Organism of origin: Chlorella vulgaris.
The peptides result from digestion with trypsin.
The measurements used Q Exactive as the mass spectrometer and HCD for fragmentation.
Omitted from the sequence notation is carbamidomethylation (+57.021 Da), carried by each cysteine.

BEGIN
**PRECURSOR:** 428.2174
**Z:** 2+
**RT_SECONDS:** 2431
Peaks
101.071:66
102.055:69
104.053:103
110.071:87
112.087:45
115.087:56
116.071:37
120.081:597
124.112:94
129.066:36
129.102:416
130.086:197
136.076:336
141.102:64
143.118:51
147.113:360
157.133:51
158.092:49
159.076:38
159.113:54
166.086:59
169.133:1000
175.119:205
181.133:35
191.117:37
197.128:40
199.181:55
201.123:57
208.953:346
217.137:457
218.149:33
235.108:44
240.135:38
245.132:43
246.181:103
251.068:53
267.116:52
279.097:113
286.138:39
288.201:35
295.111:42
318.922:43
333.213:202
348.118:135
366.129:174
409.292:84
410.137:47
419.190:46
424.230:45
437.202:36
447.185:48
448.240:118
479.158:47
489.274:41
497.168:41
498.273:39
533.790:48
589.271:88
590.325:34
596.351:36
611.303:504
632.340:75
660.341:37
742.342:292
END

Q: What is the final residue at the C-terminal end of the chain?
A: Lysine [K].

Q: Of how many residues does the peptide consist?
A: The peptide is 7 residues long.

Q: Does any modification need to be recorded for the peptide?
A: Nope.

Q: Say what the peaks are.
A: 147.113 [y1], 246.181 [y2], 333.213 [y3], 448.240 [y4], 611.303 [y5], 742.342 [y6], 245.132 [b2], 129.102 [y1-H2O], 130.086 [y1-NH3], 217.137 [a2], 348.118 [internal YDS-H2O], 366.129 [internal YDS], 410.137 [internal MYD], 497.168 [internal MYDS], 104.053 [imm. M], 136.076 [imm. Y]

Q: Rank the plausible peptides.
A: LMYDSVK
Estimated probability: 99%

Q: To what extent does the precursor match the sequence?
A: Calculation gives m/z 428.2177, hence an error of -0.6 ppm.

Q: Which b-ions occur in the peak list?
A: b2.